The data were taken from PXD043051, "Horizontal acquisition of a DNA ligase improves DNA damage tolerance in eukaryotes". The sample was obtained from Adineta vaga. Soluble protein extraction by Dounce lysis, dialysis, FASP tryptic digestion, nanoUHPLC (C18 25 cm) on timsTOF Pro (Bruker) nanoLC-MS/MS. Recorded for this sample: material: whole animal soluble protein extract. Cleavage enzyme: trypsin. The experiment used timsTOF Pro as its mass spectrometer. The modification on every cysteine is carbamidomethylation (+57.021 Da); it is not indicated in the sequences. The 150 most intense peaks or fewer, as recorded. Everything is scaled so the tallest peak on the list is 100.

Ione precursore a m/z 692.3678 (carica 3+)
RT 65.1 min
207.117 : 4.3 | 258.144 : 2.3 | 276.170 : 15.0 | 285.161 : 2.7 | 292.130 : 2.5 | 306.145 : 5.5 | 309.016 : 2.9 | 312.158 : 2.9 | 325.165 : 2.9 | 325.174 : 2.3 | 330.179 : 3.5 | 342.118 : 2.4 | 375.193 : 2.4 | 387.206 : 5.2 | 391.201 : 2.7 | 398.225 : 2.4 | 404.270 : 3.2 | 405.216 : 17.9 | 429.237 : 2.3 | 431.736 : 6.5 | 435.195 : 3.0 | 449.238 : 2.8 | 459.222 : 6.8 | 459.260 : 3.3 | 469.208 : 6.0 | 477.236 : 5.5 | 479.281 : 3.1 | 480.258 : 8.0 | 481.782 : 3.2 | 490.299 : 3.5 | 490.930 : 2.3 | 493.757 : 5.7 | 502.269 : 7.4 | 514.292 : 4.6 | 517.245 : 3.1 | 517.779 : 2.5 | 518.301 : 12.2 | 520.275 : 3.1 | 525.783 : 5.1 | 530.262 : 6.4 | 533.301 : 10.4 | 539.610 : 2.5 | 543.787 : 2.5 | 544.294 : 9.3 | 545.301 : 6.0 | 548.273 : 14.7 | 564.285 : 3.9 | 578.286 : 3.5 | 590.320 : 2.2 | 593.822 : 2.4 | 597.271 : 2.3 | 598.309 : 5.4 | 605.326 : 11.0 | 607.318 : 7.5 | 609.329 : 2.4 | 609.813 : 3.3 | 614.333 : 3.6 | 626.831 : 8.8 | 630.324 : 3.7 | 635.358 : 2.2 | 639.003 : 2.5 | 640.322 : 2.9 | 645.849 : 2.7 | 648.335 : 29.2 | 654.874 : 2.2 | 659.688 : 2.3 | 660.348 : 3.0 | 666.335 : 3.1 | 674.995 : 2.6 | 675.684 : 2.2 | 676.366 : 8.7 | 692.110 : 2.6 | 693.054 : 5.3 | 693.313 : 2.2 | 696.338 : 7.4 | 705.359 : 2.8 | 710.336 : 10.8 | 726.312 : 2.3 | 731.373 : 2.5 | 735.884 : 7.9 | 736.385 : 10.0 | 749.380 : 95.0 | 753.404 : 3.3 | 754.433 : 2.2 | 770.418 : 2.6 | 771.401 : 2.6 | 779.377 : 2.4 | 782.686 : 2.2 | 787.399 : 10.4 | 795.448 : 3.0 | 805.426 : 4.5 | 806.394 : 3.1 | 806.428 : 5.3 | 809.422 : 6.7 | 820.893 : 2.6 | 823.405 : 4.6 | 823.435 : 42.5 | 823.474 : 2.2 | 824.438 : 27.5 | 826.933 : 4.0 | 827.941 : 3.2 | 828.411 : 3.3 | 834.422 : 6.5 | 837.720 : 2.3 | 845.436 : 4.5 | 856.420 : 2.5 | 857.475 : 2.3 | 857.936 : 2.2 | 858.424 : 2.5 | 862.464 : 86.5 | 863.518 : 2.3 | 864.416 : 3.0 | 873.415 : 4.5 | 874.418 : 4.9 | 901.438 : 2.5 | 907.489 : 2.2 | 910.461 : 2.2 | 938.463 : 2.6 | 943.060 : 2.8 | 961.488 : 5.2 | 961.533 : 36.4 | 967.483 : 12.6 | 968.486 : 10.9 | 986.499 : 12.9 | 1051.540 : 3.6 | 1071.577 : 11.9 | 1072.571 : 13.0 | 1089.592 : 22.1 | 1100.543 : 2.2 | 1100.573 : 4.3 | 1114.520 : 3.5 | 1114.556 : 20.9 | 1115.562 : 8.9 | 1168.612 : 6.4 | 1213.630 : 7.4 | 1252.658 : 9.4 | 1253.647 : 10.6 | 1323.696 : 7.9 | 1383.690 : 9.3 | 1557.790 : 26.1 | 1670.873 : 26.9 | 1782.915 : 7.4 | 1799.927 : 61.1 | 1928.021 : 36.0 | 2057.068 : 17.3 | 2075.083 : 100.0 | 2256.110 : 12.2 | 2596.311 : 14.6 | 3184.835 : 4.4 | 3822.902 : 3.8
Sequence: FKEISFAYQVLTDETKR (high, 99%)
Mods: none
Elemental formula: C95H147N23O29
Precursor mass error: +3.9 ppm
Bonds covered: 13 of 16
Measured neutral mass: 2074.082 Da
Identified fragments:
prec: 2075.083
y6: 749.380
y7: 862.464
y15: 1799.927
b7: 823.435
y8: 961.533
y16: 1928.021
y5: 648.335
b7 isotope: 824.438
y14: 1670.873
y13: 1557.790
y9: 1089.592
b9: 1114.556
b3: 405.216
b2: 276.170
y9-NH3: 1072.571
b8: 986.499
b4: 518.301
y9-H2O: 1071.577
b5: 605.326
y4: 533.301
y12++ isotope: 736.385
y10: 1252.658
b9 isotope: 1115.562
y10++: 626.831
y11: 1323.696
y12++: 735.884
b10++: 607.318
y15-NH3: 1782.915
b10: 1213.630
y7++: 431.736
internal SFAY: 469.208
b8++: 493.757
internal SFA: 306.145
internal EISF: 477.236
b10-H2O++: 598.309
b3-H2O: 387.206
b7-H2O: 805.426
y7-NH3: 845.436
y14-H2O++: 826.933
y5-H2O: 630.324
internal YQV: 391.201
internal YQ: 292.130
y6-H2O: 731.373
y6++: 375.193
internal KE: 258.144
internal VLTD: 429.237